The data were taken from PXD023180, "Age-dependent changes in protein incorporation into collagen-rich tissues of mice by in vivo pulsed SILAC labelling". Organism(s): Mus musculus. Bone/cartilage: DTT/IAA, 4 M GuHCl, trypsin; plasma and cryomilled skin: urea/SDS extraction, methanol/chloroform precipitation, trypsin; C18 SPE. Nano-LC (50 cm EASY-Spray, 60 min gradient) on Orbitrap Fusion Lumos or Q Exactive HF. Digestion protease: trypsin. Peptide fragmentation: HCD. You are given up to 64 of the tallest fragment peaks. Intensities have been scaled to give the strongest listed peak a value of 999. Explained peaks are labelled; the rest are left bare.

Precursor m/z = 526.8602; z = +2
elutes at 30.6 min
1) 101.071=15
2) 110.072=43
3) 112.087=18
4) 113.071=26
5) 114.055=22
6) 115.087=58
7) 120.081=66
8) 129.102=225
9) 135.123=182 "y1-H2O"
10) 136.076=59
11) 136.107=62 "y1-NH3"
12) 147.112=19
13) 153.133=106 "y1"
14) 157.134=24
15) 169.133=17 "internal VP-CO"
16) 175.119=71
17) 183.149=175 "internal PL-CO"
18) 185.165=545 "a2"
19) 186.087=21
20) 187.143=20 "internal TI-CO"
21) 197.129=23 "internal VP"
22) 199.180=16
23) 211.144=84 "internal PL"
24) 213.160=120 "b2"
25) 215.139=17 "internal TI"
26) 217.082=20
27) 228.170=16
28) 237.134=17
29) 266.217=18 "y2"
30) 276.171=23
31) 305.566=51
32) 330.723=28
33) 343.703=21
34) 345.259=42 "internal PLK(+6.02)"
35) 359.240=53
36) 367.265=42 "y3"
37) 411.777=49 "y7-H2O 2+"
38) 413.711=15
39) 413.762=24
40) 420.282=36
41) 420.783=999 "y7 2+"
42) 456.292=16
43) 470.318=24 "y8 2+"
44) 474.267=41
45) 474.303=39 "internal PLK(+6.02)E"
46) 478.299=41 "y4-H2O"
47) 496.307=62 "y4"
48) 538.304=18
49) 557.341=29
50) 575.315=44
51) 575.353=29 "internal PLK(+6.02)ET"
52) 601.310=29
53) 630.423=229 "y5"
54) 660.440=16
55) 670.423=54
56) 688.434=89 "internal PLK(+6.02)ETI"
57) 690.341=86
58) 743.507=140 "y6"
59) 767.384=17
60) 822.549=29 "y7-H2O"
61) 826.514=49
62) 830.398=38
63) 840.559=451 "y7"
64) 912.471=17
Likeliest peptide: LVPLK(+6.02)ETIK(+6.02), 0.99
PTMs: a heavy SILAC label on K5 and a heavy SILAC label on K9
Precursor mass error: +1.4 ppm
Bond coverage: 8 of 8
Source protein: ATP synthase F(1) complex catalytic subunit beta, mitochondrial (Atp5f1b, P56480)
Precursor neutral mass: 1051.706 Da